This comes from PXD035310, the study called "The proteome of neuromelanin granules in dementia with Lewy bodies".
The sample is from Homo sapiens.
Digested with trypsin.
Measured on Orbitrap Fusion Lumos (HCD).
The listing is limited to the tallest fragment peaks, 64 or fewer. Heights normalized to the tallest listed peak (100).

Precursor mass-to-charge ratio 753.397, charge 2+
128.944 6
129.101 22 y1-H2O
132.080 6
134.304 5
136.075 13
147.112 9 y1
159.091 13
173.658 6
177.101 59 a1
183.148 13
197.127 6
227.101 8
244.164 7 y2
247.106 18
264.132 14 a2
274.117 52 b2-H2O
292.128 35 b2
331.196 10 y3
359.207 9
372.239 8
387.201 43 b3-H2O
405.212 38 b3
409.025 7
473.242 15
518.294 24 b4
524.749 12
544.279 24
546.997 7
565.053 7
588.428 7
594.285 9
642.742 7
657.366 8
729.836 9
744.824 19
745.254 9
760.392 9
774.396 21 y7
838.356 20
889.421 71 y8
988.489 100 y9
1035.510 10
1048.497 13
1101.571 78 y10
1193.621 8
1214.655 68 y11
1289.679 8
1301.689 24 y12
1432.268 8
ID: (cam)-FSLLVDSQLDSPK
Match probability: 0.85
Molecular formula: C67H108N16O23 | Bonds covered: 9 of 12 | Taxon: Homo sapiens